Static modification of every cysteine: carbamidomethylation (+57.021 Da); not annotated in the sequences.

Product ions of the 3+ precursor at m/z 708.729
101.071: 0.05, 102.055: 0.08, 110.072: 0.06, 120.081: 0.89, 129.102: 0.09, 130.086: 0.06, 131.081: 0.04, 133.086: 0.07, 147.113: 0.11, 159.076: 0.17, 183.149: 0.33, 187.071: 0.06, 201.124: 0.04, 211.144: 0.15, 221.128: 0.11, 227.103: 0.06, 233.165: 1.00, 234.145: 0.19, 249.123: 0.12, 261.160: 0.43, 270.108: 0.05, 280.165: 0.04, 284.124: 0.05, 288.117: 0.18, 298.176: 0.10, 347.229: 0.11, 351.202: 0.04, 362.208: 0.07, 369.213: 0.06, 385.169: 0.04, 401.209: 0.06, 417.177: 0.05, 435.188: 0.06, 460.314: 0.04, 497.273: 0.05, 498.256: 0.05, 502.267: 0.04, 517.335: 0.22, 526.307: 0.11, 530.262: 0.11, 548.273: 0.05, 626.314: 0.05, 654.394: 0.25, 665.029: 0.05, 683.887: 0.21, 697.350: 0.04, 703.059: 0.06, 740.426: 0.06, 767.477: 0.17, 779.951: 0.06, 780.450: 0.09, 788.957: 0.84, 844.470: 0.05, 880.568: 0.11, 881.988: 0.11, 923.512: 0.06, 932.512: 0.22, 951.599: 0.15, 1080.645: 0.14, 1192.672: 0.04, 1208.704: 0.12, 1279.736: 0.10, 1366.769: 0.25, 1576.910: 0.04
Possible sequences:
* LFTGEPISAQEALLHGLLSK (prob. 0.99)
Monoisotopic mass: 2123.1627 Da | Share of listed intensity explained: 94% | From protein: Enoyl-CoA hydratase domain-containing protein 3, mitochondrial (ECHDC3, Q96DC8) | Organism: Homo sapiens | Order not shown by the fragments: L1-F2, G4-E5
Fragment ions: 233.165 is a2 | 120.081 is F immonium | 788.957 is y15²⁺ | 261.160 is b2 | 183.149 is int PI-CO | 654.394 is y6 | 1366.769 is y13 | 932.512 is y18²⁺ | 517.335 is y5 | 683.887 is y13²⁺ | 234.145 is y2 | 288.117 is int TGE | 767.477 is y7 | 159.076 is int TG | 211.144 is int PI | 951.599 is y9 | 1080.645 is y10 | 1208.704 is y11 | 249.123 is int FT | 347.229 is y3 | 881.988 is y17²⁺ | 530.262 is b5-H2O | 221.128 is int FT-CO | 147.113 is y1 | 880.568 is y8 | 298.176 is int PIS | 1279.736 is y12 | 780.450 is y15-NH3²⁺ | 129.102 is y1-H2O | 102.055 is E immonium | 362.208 is b3 | 110.072 is H immonium | 369.213 is int PISA | 703.059 is prec-NH3³⁺ | 779.951 is y15-H2O²⁺ | 130.086 is y1-NH3 | 227.103 is int EP | 435.188 is int FTGE | 740.426 is y14²⁺ | 187.071 is int GE | 923.512 is y18-H2O²⁺ | 270.108 is int TGE-H2O | 548.273 is b5 | 626.314 is int PISAQE | 101.071 is Q immonium | 284.124 is int GEP | 844.470 is y16-H2O²⁺ | 497.273 is int PISAQ | 385.169 is int TGEP | 1576.910 is y15 | 460.314 is y4 | 280.165 is int PIS-H2O | 201.124 is int IS | 131.081 is int TG-CO

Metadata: This one is from Homo sapiens. Fragmentation was done with HCD.